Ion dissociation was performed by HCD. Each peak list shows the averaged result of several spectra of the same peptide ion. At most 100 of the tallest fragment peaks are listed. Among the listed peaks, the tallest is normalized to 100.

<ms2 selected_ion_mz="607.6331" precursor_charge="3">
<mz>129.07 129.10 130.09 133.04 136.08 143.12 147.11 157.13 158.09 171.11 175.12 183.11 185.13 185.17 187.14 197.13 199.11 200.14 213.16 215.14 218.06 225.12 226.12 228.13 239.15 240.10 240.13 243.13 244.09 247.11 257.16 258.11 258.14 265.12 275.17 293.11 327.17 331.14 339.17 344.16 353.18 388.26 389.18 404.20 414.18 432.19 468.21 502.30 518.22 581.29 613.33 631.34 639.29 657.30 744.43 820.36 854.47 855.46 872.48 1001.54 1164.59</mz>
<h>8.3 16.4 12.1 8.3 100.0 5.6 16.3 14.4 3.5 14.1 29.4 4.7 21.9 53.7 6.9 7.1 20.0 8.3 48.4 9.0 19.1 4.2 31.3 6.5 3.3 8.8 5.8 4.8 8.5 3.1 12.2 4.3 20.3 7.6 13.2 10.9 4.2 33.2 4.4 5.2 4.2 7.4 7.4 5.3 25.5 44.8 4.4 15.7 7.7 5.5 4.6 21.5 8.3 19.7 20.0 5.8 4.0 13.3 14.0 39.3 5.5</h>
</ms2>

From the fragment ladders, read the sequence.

Neutral precursor mass: 1819.877 Da, from m/z 607.6331 at charge 3+.

y series, read from the C-terminus, starting from water plus a proton (19.018):
y1 147.11: +128.09 = K
y2 275.17: +128.06 = Q
y3 388.26: +113.09 = L/I
y4 502.30: +114.04 = N
y5 631.34: +129.04 = E
y6 744.43: +113.09 = L/I
y7 872.48: +128.05 = Q
y9 1164.59: +292.11 = a gap consistent with E + Y
MH+ minus the last y ion: 656.29 = a stretch that the mass alone does not identify

b series | from N-terminus | start H+ (1.007):
b2 218.06: +217.05 = a gap consistent with C + N
b3 331.14: +113.08 = L/I
b4 432.19: +101.05 = T
b6 657.30: +225.11 = a gap consistent with P + Q
b7 820.36: +163.06 = Y

Across the two ladders, b 820.36 to the complement of y 872.48: 129.05 = E

Together the steps give [gap 217.05]LT[gap 225.11]YEQLENLQK, with each open stretch written as its mass. Each L may be isoleucine.

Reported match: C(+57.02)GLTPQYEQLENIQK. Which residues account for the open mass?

217.05: C(+57.02)G, 217.052 by calculation
225.11: PQ, 225.111 by calculation
Whole peptide: calculated 1819.877 Da, measured 1819.877.

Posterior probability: 0.99
Marked peaks:
y1-H2O+: 129.10
y1-NH3+: 130.09
a1+: 133.04
imm. Y: 136.08
int(GL-CO): 143.12
y1+: 147.11
int(GL): 171.11
int(LT-CO): 187.14
int(LT-H2O): 197.13
int(TP): 199.11
int(NI-CO): 200.14
int(LT): 215.14
b2+: 218.06
int(LE-H2O): 225.12
int(PQ): 226.12
int(NI): 228.13
int(EQ-H2O): 240.10
int(LE): 243.13
int(EN): 244.09
y2-H2O+: 257.16
int(EQ): 258.11
y2-NH3+: 258.14
int(YE-CO): 265.12
y2+: 275.17
int(YE): 293.11
int(TPQ): 327.17
b3+: 331.14
y3+: 388.26
int(PQY): 389.18
a4+: 404.20
b4-H2O+: 414.18
b4+: 432.19
y4+: 502.30
int(PQYE): 518.22
y5-H2O+: 613.33
y5+: 631.34
b6-H2O+: 639.29
b6+: 657.30
y6+: 744.43
b7+: 820.36
y7-H2O+: 854.47
y7-NH3+: 855.46
y7+: 872.48
y9+: 1164.59